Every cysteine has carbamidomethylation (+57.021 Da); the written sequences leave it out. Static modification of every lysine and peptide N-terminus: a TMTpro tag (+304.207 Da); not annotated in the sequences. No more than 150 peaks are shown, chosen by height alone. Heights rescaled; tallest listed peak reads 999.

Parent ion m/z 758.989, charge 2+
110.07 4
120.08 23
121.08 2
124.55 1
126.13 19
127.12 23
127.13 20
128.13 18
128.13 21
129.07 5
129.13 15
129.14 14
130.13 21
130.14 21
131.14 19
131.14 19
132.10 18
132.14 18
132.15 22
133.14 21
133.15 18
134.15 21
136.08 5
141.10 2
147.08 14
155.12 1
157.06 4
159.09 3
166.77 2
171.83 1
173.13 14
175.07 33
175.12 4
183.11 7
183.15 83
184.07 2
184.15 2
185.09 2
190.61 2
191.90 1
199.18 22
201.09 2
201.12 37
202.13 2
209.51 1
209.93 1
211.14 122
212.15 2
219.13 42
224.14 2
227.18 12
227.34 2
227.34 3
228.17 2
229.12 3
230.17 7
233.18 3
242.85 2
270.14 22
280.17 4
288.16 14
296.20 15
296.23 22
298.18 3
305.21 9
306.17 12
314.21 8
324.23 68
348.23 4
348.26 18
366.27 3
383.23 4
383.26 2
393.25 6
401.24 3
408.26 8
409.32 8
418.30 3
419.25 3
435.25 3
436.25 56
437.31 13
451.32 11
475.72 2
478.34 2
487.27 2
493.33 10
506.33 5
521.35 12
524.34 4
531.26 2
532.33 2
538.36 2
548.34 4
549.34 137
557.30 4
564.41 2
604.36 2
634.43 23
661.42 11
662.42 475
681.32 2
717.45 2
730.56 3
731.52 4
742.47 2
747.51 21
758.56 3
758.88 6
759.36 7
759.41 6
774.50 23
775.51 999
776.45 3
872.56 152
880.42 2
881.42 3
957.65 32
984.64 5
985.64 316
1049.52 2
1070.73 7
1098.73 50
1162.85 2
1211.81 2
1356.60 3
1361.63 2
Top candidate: MLILPLIISSL
Match confidence: confident
PTMs: only the fixed ones | Chemical formula: C66[13C]7H130N12[15N]2O17S | Explained intensity: 90% | Cleavages seen: 9 of 10 | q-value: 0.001 | Observed mass: 1515.963 Da | Cleavage: one end was not made by the enzyme
Fragment assignments:
reporter: 126.13
reporter: 127.12
reporter: 127.13
reporter: 128.13
reporter: 128.13
reporter: 129.13
reporter: 129.14
reporter: 130.13
reporter: 130.14
reporter: 131.14
reporter: 131.14
reporter: 132.14
reporter: 132.15
reporter: 133.14
reporter: 133.15
reporter: 134.15
SS-CO internal: 147.08
SS-H2O internal: 157.06
SS internal: 175.07
LP-CO internal: 183.15
LP-CO internal isotope: 184.15
LI-CO internal: 199.18
y2-H2O: 201.12
y2-H2O isotope: 202.13
LP internal: 211.14
LP internal isotope: 212.15
y2: 219.13
LI internal: 227.18
y3-H2O: 288.16
IIS-H2O internal: 296.20
cleaved tag: 305.21
y3: 306.17
IIS internal: 314.21
ILP internal: 324.23
y4-H2O: 401.24
a1: 408.26
y4: 419.25
b1: 436.25
LILP internal: 437.31
a2: 521.35
PLIIS internal: 524.34
y5: 532.33
b2: 549.34
a3: 634.43
b3: 662.42
y7: 742.47
a4: 747.51
b4: 775.51
b5: 872.56
a6: 957.65
b6: 985.64
a7: 1070.73
b7: 1098.73
b8: 1211.81

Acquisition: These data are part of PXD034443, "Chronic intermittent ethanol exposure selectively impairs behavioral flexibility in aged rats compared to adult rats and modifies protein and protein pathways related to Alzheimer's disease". Organism(s): Rattus norvegicus. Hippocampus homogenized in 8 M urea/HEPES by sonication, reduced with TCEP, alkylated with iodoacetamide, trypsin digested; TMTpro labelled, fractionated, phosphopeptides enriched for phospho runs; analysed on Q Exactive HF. Enzyme: trypsin. Which instrument? Q Exactive HF.